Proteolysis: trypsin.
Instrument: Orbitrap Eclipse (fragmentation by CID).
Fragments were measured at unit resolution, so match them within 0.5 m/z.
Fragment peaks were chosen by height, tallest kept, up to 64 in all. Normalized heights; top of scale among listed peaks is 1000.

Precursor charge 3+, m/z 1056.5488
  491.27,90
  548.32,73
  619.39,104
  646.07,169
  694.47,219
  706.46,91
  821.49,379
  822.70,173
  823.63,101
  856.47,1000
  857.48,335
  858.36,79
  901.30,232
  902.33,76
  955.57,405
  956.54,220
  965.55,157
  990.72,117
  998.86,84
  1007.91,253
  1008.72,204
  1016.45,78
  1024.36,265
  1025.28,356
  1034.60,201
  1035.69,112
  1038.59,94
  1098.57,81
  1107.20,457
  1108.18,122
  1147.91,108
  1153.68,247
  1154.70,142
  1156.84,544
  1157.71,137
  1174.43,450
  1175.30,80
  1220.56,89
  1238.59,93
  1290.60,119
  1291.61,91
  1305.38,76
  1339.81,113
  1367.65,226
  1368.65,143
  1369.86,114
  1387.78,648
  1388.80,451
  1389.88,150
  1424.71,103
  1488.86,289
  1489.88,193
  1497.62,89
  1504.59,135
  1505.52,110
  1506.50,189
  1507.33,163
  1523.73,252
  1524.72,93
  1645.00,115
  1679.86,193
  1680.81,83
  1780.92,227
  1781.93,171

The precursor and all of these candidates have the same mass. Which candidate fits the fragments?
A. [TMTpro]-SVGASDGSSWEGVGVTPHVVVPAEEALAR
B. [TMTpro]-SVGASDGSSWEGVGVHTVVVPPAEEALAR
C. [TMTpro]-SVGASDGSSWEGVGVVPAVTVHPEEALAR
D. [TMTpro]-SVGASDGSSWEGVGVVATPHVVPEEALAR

A

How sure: 99%
Interpreted peaks:
b2: 491.27
b3: 548.32
b4: 619.39
y12++: 646.07
y13++: 694.47
b5: 706.46
b6: 821.49
y8: 856.47
y8 iso1: 857.48
y18++: 901.30
y9: 955.57
y9 iso1: 956.54
b8 or y19++: 965.55
b18++: 1007.91
b9-H2O: 1034.60
b9-H2O iso1: 1035.69
b20++: 1107.20
y11: 1153.68
y11 iso1: 1154.70
b21++: 1156.84
y23++: 1174.43
b10-H2O: 1220.56
b10: 1238.59
y12: 1290.60
y12 iso1: 1291.61
b24++: 1305.38
b11: 1367.65
b11 iso1: 1368.65
y13: 1387.78
b12: 1424.71
y14: 1488.86
y14 iso1: 1489.88
b28++: 1497.62
b13: 1523.73
b13 iso1: 1524.72
y16: 1645.00
b15: 1679.86
b15 iso1: 1680.81
b16: 1780.92
b16 iso1: 1781.93